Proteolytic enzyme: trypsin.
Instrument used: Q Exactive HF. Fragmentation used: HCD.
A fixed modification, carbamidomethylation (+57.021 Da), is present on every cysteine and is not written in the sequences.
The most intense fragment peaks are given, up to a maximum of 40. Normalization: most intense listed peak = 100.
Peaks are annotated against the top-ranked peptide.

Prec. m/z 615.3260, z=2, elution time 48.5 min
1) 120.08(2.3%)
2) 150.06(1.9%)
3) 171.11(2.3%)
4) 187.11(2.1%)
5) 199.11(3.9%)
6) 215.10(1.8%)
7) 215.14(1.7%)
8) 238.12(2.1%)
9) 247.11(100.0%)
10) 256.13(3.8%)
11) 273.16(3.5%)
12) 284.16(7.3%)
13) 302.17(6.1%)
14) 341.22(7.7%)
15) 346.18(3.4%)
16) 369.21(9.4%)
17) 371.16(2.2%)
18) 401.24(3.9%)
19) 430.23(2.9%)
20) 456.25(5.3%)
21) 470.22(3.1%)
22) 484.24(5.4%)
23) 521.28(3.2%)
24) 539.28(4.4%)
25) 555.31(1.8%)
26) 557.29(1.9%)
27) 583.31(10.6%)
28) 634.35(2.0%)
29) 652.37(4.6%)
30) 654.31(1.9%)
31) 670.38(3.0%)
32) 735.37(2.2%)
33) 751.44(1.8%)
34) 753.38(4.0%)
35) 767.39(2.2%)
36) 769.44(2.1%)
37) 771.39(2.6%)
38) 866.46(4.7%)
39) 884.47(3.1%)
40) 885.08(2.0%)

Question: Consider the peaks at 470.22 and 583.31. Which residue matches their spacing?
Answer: The separation is 113.09, consistent with leucine or isoleucine (L/I) at residue mass 113.08.

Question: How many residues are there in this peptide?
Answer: Residue count: 12.

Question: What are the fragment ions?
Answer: 150.06: y1 +M, 247.11: y2 +P, 346.18: y3 +V, 215.10: b2 +VD, 470.22: b5 +PTG, 583.31: b6 +I, 771.39: b8 +ST, 884.47: b9 +I, 753.38: b8-H2O, 866.46: b9-H2O, 187.11: a2, 284.16: a3, 555.31: a6, 171.11: internal GI, 199.11: internal PT, 215.14: internal TI, 238.12: internal PTG-H2O, 256.13: internal PTG, 302.17: internal IST, 369.21: internal PTGI, 371.16: internal DPTG, 401.24: internal STIV, 456.25: internal PTGIS, 557.29: internal PTGIST

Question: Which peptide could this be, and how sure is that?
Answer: VDPTGISTIVPM (confidence 0.99)

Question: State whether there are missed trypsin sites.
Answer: None were missed.

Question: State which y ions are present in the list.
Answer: y1, y2 and y3.

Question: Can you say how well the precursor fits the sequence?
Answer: We calculate m/z 615.3259, so the error is +0.1 ppm.